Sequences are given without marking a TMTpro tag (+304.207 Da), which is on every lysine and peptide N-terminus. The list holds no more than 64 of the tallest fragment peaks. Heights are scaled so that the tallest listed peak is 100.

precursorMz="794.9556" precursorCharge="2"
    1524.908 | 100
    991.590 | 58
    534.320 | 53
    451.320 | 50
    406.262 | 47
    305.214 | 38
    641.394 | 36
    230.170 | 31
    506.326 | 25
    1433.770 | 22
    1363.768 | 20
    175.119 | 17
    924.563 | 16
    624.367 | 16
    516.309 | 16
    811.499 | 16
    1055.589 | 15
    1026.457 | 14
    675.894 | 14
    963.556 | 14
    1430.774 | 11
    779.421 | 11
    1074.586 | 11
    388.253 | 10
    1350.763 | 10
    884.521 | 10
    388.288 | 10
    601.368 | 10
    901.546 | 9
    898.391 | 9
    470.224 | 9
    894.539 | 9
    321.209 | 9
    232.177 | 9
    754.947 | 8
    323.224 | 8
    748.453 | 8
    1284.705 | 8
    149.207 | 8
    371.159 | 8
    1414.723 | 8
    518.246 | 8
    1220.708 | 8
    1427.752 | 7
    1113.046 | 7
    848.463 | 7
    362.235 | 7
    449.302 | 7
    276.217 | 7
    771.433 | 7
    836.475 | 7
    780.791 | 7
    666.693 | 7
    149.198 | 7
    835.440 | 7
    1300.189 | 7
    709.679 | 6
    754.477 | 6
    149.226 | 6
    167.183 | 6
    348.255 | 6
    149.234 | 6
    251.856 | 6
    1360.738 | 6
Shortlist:
1. TQPM[+15.9949]GLW[+3.9949]K (confidence 0.70)
2. TQP[+15.9949]MGLW[+3.9949]K (confidence 0.15)
The peaks do not settle the modification site.
Organism: Mus musculus
Peak labels, assuming the first: 991.590 = y6-CH4SO; 534.320 = b2; 451.320 = y1; 406.262 = b1; 305.214 = intact tag; 641.394 = y2; 506.326 = a2; 624.367 = y2-NH3; 516.309 = b2-H2O; 811.499 = y4; 1055.589 = y6; 1074.586 = b7-CH4SO; 884.521 = b6-CH4SO; 894.539 = y5-CH4SO; 771.433 = b5-CH4SO; 754.477 = y3

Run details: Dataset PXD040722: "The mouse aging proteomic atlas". Sample from Mus musculus. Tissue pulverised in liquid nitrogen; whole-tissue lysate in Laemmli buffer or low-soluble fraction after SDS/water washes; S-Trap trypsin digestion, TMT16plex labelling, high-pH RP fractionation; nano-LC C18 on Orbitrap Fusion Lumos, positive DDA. Recorded for this sample: strain: C57BL/6J; genotype: wild type; mixed in run: ages 6, 15, 24 and 30 months. The proteins underwent trypsin digestion. Acquisition instrument: Orbitrap Fusion Lumos.